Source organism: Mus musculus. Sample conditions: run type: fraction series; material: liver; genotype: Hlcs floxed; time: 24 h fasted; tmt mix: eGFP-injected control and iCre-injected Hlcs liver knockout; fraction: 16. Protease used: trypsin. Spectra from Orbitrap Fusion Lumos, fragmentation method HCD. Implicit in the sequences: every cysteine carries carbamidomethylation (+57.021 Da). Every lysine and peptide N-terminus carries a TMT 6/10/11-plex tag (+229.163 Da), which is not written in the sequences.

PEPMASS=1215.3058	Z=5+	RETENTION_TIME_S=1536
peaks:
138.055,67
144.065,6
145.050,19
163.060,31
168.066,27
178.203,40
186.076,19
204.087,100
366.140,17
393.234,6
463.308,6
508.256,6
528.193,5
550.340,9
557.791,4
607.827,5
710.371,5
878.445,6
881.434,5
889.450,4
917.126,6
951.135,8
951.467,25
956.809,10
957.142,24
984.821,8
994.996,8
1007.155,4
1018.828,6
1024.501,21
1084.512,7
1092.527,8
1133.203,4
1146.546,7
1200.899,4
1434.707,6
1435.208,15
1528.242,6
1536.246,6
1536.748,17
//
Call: YPHNHHVVNNTLEGNCSSK carrying about 3406 Da of N-glycan of unsettled composition, taking the precursor as the M+1 isotope peak
Estimated probability: 0.90
Measured neutral mass: 6071.493 Da
Fragment annotation: 463.308 is y2, 550.340 is y3, 710.371 is y4, 881.434 is y6, 393.234 is b1, 878.445 is b5, 508.256 is b6^2, 557.791 is b7^2, 138.055 is oxonium HexNAc fragment, 144.065 is oxonium HexNAc fragment, 168.066 is oxonium HexNAc-2H2O, 186.076 is oxonium HexNAc-H2O, 204.087 is oxonium HexNAc, 366.140 is oxonium HexHexNAc, 528.193 is oxonium Hex2HexNAc, 956.809 is Y1^3, 1024.501 is Y2^3, 1536.246 is Y2^2, 957.142 is Y1^3 isotope, 1536.748 is Y2^2 isotope